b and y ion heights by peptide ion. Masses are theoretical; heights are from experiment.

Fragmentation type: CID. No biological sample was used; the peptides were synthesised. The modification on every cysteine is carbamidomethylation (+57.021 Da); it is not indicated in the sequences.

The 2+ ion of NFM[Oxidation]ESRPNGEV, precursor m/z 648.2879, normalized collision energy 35
262.119, 30 "b2+"
391.169, 20 "b6++"
409.154, 40 "b3+"
418.193, 20 "y4+"
444.215, 30 "y8++"
496.716, 20 "b8++"
515.246, 280 "y5+"
517.732, 10 "y9++"
525.227, 80 "b9++"
538.197, 90 "b4+"
589.748, 999 "b10++"
591.266, 80 "y10++"
625.229, 220 "b5+"
671.347, 80 "y6+"
758.379, 100 "y7+"
781.330, 400 "b6+"
878.383, 10 "b7+"
887.422, 80 "y8+"
992.425, 20 "b8+"
1034.457, 110 "y9+"
1049.447, 20 "b9+"

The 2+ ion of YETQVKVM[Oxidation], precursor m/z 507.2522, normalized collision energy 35
166.053, 110 "y1+"
265.122, 529 "y2+"
293.113, 569 "b2+"
361.199, 150 "y6++"
393.217, 400 "y3+"
394.161, 180 "b3+"
424.729, 30 "b7++"
425.721, 20 "y7++"
492.285, 340 "y4+"
522.219, 50 "b4+"
620.344, 170 "y5+"
621.288, 260 "b5+"
721.391, 999 "y6+"
749.383, 60 "b6+"
848.451, 210 "b7+"
850.434, 30 "y7+"

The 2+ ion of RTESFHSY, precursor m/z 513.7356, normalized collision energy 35
182.081, 160 "y1+"
269.113, 170 "y2+"
320.640, 20 "y5++"
379.683, 529 "b6++"
387.199, 60 "b3+"
406.172, 70 "y3+"
423.199, 999 "b7++"
474.231, 30 "b4+"
621.299, 340 "b5+"
640.273, 20 "y5+"
758.358, 290 "b6+"
845.390, 170 "b7+"

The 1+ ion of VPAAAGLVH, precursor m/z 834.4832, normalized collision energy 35
255.145, 30 "y2+"
339.203, 30 "b4+"
368.229, 50 "y3+"
410.240, 40 "b5+"
425.251, 80 "y4+"
467.261, 50 "b6+"
496.288, 70 "y5+"
567.325, 160 "y6+"
580.345, 919 "b7+"
638.362, 140 "y7+"
679.414, 999 "b8+"
735.415, 70 "y8+"

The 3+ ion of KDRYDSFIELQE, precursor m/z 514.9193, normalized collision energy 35
148.060, 41 "y1+"
276.119, 31 "y2+"
389.203, 10 "y3+"
456.714, 21 "b7++"
577.777, 185 "b9++"
634.320, 309 "b10++"
698.349, 999 "b11++"

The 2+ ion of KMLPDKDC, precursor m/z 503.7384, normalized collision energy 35
179.048, 70 "y1+"
260.143, 70 "b2+"
294.075, 70 "y2+"
317.629, 20 "y5++"
357.204, 20 "b6++"
373.227, 270 "b3+"
374.171, 60 "y6++"
414.718, 40 "b7++"
422.170, 110 "y3+"
439.691, 10 "y7++"
537.197, 40 "y4+"
585.307, 60 "b5+"
634.250, 999 "y5+"
713.401, 70 "b6+"
747.334, 599 "y6+"
828.428, 90 "b7+"
878.375, 490 "y7+"

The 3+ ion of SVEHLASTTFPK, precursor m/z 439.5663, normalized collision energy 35
187.108, 110 "b2+"
244.166, 10 "y2+"
297.168, 20 "y5++"
319.169, 90 "b6++"
362.685, 30 "b7++"
391.234, 40 "y3+"
413.209, 10 "b8++"
453.209, 10 "b4+"
492.282, 60 "y4+"
501.274, 20 "y9++"
566.293, 999 "b5+"
593.329, 40 "y5+"
615.330, 30 "y11++"
637.330, 30 "b6+"
680.361, 110 "y6+"
724.362, 10 "b7+"
751.398, 20 "y7+"

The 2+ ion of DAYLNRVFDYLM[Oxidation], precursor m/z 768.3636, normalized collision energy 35
279.137, 300 "y2+"
350.135, 60 "b3+"
416.719, 10 "b7++"
442.201, 190 "y3+"
463.219, 20 "b4+"
480.236, 20 "y7++"
490.253, 80 "b8++"
537.258, 30 "y8++"
547.767, 40 "b9++"
557.228, 549 "y4+"
577.262, 40 "b5+"
593.800, 70 "y9++"
629.299, 410 "b10++"
675.332, 240 "y10++"
685.841, 410 "b11++"
704.296, 480 "y5+"
710.850, 140 "y11++"
733.363, 300 "b6+"
803.364, 170 "y6+"
832.431, 569 "b7+"
959.466, 80 "y7+"
979.500, 919 "b8+"
1073.508, 170 "y8+"
1094.526, 430 "b9+"
1186.593, 50 "y9+"
1257.590, 829 "b10+"
1370.674, 999 "b11+"

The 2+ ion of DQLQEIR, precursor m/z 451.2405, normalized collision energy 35
175.119, 160 "y1+"
244.093, 629 "b2+"
273.156, 30 "y4++"
288.203, 140 "y2+"
329.698, 40 "y5++"
357.177, 270 "b3+"
393.727, 70 "y6++"
417.246, 330 "y3+"
485.235, 70 "b4+"
545.304, 739 "y4+"
614.278, 70 "b5+"
658.388, 999 "y5+"
727.362, 80 "b6+"